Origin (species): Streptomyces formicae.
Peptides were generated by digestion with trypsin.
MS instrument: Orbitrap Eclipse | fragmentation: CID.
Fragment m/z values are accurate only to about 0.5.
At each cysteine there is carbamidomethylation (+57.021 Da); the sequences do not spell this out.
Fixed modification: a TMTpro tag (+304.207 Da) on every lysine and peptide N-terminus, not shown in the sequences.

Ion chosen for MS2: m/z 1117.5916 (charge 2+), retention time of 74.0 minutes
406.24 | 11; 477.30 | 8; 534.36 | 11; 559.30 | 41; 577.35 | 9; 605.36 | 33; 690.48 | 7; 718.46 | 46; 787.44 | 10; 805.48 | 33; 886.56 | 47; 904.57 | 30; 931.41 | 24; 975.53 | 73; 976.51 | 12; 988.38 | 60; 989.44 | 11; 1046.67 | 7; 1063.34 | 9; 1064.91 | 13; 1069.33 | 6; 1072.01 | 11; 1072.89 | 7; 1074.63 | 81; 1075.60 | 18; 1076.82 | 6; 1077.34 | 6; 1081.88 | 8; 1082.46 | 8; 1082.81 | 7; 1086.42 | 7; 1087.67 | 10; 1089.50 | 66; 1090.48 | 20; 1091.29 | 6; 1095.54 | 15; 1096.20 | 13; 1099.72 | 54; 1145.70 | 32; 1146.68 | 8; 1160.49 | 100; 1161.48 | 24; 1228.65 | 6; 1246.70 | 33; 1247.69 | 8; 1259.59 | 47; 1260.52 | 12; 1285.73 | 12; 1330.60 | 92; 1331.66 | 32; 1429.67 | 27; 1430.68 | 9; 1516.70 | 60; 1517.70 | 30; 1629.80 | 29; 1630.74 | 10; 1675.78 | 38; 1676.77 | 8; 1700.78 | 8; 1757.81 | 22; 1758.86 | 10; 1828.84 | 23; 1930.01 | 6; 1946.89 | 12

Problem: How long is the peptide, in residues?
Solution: Number of residues: 20.

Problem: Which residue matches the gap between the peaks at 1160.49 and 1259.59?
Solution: The residue mass of valine (V) is 99.07, which matches the gap of 99.10.

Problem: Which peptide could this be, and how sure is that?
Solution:
  TAGALSVAVATGPCDAAELR | high

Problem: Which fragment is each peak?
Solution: 406.24 b1, 477.30 b2, 534.36 b3, 559.30 y5, 577.35 a4, 605.36 b4, 690.48 a5, 718.46 b5, 787.44 b6-H2O, 805.48 b6, 886.56 b7-H2O, 904.57 b7, 931.41 y8, 975.53 b8, 976.51 b8 isotope, 988.38 y9, 989.44 y9 isotope, 1046.67 a9, 1074.63 b9, 1075.60 b9 isotope, 1089.50 y10, 1090.48 y10 isotope, 1145.70 b10, 1146.68 b10 isotope, 1160.49 y11, 1161.48 y11 isotope, 1228.65 b11-H2O, 1246.70 b11, 1247.69 b11 isotope, 1259.59 y12, 1260.52 y12 isotope, 1285.73 b12-H2O, 1330.60 y13, 1331.66 y13 isotope, 1429.67 y14, 1430.68 y14 isotope, 1516.70 y15, 1517.70 y15 isotope, 1629.80 y16, 1630.74 y16 isotope, 1675.78 b15, 1676.77 b15 isotope, 1700.78 y17, 1757.81 y18, 1758.86 y18 isotope, 1828.84 y19, 1930.01 b18-NH3, 1946.89 b18

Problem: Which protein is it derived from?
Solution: N-formylglutamate deformylase (KY5_3630c, A0A291QAR8), residues 165 to 184.

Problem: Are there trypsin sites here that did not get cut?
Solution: No missed cleavages.

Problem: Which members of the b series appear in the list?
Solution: b1, b2, b3, b4, b5, b6, b7, b8, b9, b10, b11, b15 and b18.

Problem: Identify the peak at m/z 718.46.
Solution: m/z 718.46 = b5; the first 5 residues (TAGAL), charge 1+.